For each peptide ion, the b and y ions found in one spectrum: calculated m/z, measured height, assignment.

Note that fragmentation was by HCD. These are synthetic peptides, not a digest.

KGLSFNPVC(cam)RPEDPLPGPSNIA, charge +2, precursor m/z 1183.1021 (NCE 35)
186.124 = 3 [b(2)]
299.208 = 7 [b(3)]
386.240 = 4 [b(4)]
501.267 = 14 [y(5)]
533.308 = 10 [b(5)]
558.288 = 4 [y(6)]
647.351 = 13 [b(6)]
655.341 = 100 [y(7)]
744.404 = 2 [b(7)]
750.867 = 15 [b(13)(2+)]
768.425 = 2 [y(8)]
799.393 = 3 [b(14)(2+)]
843.472 = 3 [b(8)]
855.935 = 6 [b(15)(2+)]
865.478 = 9 [y(9)]
904.462 = 2 [b(16)(2+)]
932.972 = 4 [b(17)(2+)]
1025.015 = 2 [b(19)(2+)]
1082.036 = 9 [b(20)(2+)]
1138.578 = 3 [b(21)(2+)]
1159.604 = 6 [b(10)]
1362.701 = 3 [y(13)]
1385.699 = 4 [b(12)]
1500.726 = 16 [b(13)]

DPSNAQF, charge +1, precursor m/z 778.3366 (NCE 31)
213.087 = 22 [b(2)]
294.145 = 24 [y(2)]
300.119 = 20 [b(3)]
414.162 = 39 [b(4)]
485.199 = 100 [b(5)]
613.258 = 30 [b(6)]

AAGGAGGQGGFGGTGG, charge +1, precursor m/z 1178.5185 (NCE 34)
143.081 = 6 [b(2)]
200.103 = 13 [b(3)]
234.108 = 30 [y(3)]
257.124 = 100 [b(4)]
291.130 = 18 [y(4)]
328.162 = 69 [b(5)]
385.183 = 56 [b(6)]
442.204 = 46 [b(7)]
495.220 = 56 [y(6)]
552.241 = 97 [y(7)]
570.263 = 53 [b(8)]
609.263 = 100 [y(8)]
684.306 = 45 [b(10)]
737.321 = 18 [y(9)]
794.343 = 15 [y(10)]
831.374 = 15 [b(11)]
851.364 = 18 [y(11)]
922.401 = 9 [y(12)]
1036.444 = 10 [y(14)]
1046.465 = 6 [b(14)]